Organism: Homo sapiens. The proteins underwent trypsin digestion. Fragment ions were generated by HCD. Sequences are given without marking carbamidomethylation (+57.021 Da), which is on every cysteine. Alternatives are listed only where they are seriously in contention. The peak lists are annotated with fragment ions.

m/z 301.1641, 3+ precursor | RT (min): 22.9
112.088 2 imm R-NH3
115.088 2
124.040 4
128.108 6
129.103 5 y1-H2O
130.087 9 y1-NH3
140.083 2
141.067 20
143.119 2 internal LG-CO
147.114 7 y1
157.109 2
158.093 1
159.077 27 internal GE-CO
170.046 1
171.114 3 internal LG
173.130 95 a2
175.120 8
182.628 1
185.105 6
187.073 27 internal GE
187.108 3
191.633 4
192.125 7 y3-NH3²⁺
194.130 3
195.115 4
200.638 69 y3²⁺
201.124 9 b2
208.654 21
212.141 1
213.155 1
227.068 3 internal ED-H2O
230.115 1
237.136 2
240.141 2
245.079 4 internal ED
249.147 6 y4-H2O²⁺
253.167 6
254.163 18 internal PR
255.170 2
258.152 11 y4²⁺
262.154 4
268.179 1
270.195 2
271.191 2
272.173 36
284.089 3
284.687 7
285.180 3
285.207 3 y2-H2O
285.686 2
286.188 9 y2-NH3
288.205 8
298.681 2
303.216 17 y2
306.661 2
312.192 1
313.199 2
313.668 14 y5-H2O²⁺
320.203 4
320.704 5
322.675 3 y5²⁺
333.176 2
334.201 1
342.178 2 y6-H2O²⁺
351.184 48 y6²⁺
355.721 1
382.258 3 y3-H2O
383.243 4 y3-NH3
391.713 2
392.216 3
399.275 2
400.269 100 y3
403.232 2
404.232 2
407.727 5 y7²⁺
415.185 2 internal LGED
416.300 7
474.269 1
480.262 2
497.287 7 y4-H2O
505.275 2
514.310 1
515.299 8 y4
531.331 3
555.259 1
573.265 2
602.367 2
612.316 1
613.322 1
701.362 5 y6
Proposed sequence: SLGEDPRK
Reliability: firm, 99%
Modifications: none
Matched intensity: 70%
Bonds covered: 7 of 7
Protein match: tRNA wybutosine-synthesizing protein 5 (TYW5, A2RUC4)
Residues: 109-116
Taxon: Homo sapiens